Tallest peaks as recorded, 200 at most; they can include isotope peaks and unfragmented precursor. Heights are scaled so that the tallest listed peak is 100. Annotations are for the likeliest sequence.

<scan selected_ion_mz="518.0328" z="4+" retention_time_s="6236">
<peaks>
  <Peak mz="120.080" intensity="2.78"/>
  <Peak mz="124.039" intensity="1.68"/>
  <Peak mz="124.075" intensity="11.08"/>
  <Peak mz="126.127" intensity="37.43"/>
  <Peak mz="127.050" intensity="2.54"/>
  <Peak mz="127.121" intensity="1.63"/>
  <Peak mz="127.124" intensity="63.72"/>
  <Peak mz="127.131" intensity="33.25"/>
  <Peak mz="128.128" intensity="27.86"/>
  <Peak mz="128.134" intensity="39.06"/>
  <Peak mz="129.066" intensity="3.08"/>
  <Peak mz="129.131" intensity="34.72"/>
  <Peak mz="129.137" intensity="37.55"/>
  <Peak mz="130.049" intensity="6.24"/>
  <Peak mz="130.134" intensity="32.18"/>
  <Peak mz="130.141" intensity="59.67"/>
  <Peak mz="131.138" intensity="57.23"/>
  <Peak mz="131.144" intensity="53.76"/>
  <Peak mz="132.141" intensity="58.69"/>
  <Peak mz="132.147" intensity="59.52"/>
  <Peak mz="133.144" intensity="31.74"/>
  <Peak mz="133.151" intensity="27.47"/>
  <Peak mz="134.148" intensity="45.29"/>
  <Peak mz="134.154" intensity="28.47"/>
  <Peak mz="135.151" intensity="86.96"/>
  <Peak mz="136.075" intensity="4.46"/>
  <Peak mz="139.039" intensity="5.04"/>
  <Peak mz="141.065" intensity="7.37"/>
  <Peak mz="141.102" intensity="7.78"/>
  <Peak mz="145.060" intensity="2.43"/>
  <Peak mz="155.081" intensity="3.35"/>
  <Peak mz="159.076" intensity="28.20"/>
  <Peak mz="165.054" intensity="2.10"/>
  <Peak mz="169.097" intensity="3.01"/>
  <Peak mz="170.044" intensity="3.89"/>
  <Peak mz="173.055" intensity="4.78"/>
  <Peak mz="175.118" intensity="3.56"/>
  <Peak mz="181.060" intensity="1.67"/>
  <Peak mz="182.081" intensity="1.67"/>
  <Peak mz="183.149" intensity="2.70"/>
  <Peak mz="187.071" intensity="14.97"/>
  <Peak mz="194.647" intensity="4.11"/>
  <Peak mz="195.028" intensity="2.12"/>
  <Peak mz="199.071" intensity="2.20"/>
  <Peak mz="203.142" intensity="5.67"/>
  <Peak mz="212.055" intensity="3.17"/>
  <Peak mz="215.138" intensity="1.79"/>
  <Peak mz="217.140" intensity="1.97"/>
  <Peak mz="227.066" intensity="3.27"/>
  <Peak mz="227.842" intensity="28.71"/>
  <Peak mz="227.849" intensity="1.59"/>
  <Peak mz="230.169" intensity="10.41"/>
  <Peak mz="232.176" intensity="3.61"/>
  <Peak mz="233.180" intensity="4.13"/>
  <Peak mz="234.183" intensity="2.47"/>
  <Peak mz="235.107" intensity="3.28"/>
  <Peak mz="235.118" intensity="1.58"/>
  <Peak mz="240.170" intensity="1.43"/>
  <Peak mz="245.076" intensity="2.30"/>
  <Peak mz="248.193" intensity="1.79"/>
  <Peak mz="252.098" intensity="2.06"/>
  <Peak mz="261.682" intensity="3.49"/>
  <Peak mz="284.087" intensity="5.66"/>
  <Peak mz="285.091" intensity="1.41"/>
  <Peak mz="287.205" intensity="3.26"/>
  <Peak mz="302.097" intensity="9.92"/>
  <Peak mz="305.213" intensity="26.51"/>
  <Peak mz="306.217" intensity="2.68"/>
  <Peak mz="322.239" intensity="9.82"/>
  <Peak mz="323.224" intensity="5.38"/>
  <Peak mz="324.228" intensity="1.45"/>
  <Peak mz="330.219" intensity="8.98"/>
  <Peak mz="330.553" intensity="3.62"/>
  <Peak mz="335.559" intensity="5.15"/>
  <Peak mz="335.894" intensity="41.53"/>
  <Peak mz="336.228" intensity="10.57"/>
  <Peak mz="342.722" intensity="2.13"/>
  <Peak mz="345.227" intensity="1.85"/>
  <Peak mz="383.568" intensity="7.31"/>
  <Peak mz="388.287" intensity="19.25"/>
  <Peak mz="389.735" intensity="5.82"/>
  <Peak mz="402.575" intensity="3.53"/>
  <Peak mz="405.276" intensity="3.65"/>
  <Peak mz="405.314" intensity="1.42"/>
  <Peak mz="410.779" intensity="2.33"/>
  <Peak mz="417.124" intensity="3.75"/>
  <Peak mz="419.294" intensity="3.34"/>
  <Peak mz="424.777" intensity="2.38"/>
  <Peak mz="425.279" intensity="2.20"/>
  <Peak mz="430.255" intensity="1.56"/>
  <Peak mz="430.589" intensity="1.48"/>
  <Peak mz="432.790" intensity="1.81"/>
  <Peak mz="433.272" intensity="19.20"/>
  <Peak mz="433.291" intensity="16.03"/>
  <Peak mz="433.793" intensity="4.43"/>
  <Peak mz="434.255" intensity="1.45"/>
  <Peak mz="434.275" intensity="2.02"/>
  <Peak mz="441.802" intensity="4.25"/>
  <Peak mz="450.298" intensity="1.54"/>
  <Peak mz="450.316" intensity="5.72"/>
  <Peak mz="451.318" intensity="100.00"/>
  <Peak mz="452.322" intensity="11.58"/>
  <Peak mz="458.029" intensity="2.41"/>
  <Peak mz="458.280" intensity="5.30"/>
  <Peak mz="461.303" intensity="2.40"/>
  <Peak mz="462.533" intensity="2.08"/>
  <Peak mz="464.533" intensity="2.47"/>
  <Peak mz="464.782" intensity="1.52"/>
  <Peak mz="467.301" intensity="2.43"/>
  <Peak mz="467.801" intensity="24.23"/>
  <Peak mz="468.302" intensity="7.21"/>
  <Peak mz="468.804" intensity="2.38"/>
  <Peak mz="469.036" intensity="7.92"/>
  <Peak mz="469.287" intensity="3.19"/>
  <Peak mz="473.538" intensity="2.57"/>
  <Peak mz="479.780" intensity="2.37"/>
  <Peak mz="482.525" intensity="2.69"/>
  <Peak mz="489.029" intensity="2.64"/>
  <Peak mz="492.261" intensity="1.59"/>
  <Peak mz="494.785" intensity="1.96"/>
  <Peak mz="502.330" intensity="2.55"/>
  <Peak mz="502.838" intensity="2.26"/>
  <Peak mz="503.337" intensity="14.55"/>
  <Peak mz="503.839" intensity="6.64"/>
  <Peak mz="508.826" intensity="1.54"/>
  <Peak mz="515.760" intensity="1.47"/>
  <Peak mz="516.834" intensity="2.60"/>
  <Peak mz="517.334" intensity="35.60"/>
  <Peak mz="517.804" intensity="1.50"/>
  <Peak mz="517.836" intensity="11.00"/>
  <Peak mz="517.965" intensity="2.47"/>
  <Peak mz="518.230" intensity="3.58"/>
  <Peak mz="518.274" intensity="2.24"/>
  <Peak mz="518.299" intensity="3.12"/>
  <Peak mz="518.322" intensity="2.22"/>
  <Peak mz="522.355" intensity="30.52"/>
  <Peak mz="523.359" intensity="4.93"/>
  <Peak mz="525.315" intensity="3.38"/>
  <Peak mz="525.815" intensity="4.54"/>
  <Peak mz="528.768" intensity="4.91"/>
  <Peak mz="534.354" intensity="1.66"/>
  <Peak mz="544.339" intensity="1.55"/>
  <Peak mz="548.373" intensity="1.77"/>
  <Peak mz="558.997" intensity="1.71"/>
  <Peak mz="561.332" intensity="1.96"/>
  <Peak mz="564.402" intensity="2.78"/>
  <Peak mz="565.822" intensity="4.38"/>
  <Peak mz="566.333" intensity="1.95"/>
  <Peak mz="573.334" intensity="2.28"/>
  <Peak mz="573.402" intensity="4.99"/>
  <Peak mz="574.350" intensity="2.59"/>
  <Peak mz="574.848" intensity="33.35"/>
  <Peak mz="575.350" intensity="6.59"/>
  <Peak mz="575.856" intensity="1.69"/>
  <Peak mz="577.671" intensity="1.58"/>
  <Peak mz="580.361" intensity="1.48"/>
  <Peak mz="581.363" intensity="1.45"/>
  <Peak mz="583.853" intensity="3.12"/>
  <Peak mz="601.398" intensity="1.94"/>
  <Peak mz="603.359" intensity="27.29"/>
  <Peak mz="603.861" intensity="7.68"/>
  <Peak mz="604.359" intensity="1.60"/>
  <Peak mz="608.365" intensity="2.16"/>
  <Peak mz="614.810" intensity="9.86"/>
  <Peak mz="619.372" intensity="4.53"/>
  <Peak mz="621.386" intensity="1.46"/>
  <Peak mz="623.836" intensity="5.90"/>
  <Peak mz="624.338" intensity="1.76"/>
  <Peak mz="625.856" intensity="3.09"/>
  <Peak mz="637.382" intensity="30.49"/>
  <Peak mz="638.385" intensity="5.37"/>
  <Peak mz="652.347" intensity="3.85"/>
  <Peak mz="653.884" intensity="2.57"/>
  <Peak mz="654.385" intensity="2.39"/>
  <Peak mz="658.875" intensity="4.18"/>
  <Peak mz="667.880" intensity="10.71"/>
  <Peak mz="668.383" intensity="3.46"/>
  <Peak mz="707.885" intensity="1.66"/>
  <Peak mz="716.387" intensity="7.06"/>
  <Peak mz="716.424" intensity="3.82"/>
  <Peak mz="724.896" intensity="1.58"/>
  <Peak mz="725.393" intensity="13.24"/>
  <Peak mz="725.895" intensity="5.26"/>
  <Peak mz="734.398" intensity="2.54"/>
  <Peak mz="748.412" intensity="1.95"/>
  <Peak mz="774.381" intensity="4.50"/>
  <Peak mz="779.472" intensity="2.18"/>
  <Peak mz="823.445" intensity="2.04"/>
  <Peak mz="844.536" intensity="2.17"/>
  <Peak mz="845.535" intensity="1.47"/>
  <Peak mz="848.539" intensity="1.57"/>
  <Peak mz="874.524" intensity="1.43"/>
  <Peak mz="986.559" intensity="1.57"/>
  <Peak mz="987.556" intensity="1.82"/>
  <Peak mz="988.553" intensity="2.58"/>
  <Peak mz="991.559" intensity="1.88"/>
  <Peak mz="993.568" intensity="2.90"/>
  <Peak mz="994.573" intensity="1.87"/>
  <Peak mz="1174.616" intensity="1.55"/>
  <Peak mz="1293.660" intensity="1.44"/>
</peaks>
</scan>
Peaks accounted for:
451.318 y1 +K[TMTpro]
522.355 y2 +A
261.682 y2++
637.382 y3 +D
823.445 y5 +GE
433.272 b1 +[TMTpro]-Q
433.291 b2++ +K[TMTpro]
623.836 b5++ +S[Phospho]VD
652.347 b6++ +G
774.381 b8++ +ED
619.372 y3-H2O
748.412 y4-H2O
848.539 b2-NH3
424.777 b2-NH3++
467.801 b3-H3PO4++
574.848 b5-H3PO4++
603.359 b6-H3PO4++
667.880 b7-H3PO4++
725.393 b8-H3PO4++
405.276 a1
145.060 internal-DG-CO
159.076 internal-GE-CO
173.055 internal-DG
187.071 internal-GE
227.066 internal-ED-H2O
245.076 internal-ED
284.087 internal-DGE-H2O
302.097 internal-DGE
417.124 internal-DGED
305.213 tag ion
126.127 tag reporter
127.121 tag reporter
127.124 tag reporter
127.131 tag reporter
128.128 tag reporter
128.134 tag reporter
129.131 tag reporter
129.137 tag reporter
130.134 tag reporter
130.141 tag reporter
131.138 tag reporter
131.144 tag reporter
132.141 tag reporter
132.147 tag reporter
133.144 tag reporter
133.151 tag reporter
134.148 tag reporter
134.154 tag reporter
135.151 tag reporter
285.091 internal-DGE-H2O isotope
306.217 tag ion isotope
425.279 b2-NH3++ isotope
433.793 b2++ isotope
452.322 y1 isotope
468.302 b3-H3PO4++ isotope
468.804 b3-H3PO4++ 2nd isotope
523.359 y2 isotope
575.350 b5-H3PO4++ isotope
575.856 b5-H3PO4++ 2nd isotope
603.861 b6-H3PO4++ isotope
604.359 b6-H3PO4++ 2nd isotope
624.338 b5++ isotope
638.385 y3 isotope
668.383 b7-H3PO4++ isotope
725.895 b8-H3PO4++ isotope
Likeliest peptide: [TMTpro]-QK[TMTpro]S[Phospho]VDGEDAK[TMTpro]
Est. probability: 99%
Modifications: a TMTpro tag on the N-terminus, a TMTpro tag on K2, phosphorylation on S3 and a TMTpro tag on K10
Chemical formula: C67[13C]21H149N16[15N]6O31P
Monoisotopic mass: 2068.1023 Da
Precursor error: -0.1 ppm
Bonds covered: 7 of 9
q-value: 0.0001
From protein: Synaptotagmin-6 (SYT6, Q5T7P8)
Position in protein: 214-223
Neutral mass: 2068.102 Da
Residues the ladder does not order: S3-D5

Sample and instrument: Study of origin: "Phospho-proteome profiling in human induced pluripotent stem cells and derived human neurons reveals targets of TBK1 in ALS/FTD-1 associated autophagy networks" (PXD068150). Sample species: Homo sapiens. Experimental condition: method: TMTpro 18-plex, Orbitrap HCD MS2. Protease: trypsin. The technique used to fragment the peptides was HCD.